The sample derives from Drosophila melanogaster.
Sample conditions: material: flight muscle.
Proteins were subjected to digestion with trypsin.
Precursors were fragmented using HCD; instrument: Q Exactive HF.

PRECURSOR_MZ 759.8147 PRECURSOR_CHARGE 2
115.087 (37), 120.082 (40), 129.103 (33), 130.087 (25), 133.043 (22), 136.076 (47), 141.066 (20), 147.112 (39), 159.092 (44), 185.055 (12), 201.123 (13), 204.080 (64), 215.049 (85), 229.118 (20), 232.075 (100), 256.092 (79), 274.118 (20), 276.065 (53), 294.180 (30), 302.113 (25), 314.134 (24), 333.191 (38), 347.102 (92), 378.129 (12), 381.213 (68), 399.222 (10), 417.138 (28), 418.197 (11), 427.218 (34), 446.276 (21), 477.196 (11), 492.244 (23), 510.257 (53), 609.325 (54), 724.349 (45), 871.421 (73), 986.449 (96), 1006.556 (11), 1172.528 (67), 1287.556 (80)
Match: AC[Carbamidomethyl]DWDFDVESFK
ID confidence: almost certain, 99%
Modified residues: carbamidomethylation on C2
Formula: C68H91N15O23S
Theoretical neutral mass: 1517.6133 Da
Intensity explained: 74%
Cleavages seen: 10 of 11
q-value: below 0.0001
Order not fixed by the main ion series: A1-C2
Peak assignments:
120.082  imm(F)
129.103  y1-H2O+
130.087  y1-NH3+
133.043  imm(C(cam))
147.112  y1+
159.092  imm(W)
201.123  internal VE-CO
204.080  a2+
229.118  internal VE
232.075  b2+
274.118  internal DW-CO
276.065  internal C[Carbamidomethyl]D
294.180  y2+
302.113  internal DW
347.102  b3+
378.129  internal DFD
381.213  y3+
417.138  internal DWD
477.196  internal DFDV
492.244  y4-H2O+
510.257  y4+
609.325  y5+
724.349  y6+
871.421  y7+
986.449  y8+
1172.528  y9+
1287.556  y10+